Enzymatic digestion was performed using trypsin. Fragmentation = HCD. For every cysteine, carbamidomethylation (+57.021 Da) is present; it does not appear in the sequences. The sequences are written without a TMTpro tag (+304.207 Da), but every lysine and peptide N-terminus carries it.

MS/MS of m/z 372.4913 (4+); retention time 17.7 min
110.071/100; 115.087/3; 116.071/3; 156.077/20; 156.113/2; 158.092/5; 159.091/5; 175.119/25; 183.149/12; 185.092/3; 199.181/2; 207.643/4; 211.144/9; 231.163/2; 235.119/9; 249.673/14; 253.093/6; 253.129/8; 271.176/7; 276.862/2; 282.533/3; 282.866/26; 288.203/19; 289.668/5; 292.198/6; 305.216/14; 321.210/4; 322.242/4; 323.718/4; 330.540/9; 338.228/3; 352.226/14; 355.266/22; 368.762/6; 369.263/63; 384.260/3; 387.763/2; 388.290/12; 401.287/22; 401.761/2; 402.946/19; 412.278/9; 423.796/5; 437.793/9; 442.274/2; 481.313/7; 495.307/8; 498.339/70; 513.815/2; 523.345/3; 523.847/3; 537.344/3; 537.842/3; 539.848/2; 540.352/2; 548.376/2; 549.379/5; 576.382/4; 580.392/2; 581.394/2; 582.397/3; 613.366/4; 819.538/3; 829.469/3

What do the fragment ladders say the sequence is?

Precursor neutral mass is 1485.936 Da (m/z 372.4913, charge state 4+).

y ladder from the C-terminus, baseline water + proton = 19.018:
y1 175.119: +156.101 = R
y2 288.203: +113.084 = L/I
y3 401.287: +113.084 = L/I
y4 498.339: +97.052 = P
y5 613.366: +115.027 = D
Step from the last y ion to MH+: 873.58 = a gap that could be H + K(+304.21), after taking off the terminal +304.21

Together the steps give <873.58>DPLLR, with each open stretch written as its mass. Mass does not tell L from I, so L stands for either.

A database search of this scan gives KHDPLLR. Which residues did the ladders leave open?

[TMTpro]-K[TMTpro]H weighs 873.568, for the gap of 873.58.
Peptide mass: 1485.928 Da (calculated).

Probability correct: 0.99
Fragment ions: imm H at 110.071, y4 at 498.339, b1++ at 369.263, y1 at 175.119, y3 at 401.287, y2 at 288.203, whole tag at 305.216, y4++ at 249.673, internal PL-CO at 183.149, internal PL at 211.144, b2++ at 437.793, b3+++ at 330.540, b3++ at 495.307, y2-NH3 at 271.176, y4-NH3 at 481.313, internal HD at 253.093, b2+++ at 292.198, y1-NH3 at 158.092, y5 at 613.366, y3-NH3 at 384.260